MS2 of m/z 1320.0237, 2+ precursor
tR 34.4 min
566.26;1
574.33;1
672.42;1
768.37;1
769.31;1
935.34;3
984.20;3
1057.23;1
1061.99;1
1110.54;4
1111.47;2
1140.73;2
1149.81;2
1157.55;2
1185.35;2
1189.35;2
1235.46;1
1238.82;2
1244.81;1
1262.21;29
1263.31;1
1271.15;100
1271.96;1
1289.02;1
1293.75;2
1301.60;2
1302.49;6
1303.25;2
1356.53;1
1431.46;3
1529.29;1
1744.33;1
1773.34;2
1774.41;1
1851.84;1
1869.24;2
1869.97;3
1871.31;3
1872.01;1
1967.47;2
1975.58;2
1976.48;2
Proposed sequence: VIENTDGS[+79.9663]EEEMDARDSDFNGTK, probability 0.90
Mods: phosphorylation on S8
Matched intensity: 72%
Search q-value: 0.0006
From protein: Myosin-11 (Myh11, O08638)
Fragment ions:
ion	m/z
y17-H3PO4++	935.34
y17++	984.20
b11-H3PO4	1185.35
y22-NH3++	1262.21
precursor-H3PO4++	1271.15
b13-H3PO4	1431.46
b16	1871.31
b18-H3PO4	1975.58
b18-H3PO4 isotope	1976.48

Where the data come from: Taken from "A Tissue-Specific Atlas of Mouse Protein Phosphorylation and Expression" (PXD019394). The sample originates from Mus musculus. Experimental condition: run type: fraction series; material: testis; extract: phosphopeptides, SCX-IMAC enrichment; fraction: 7. Protein digestion was performed with trypsin. MS instrument: LTQ Orbitrap | fragmentation: CID. Fragments were measured at unit resolution, so match them within 0.5 m/z.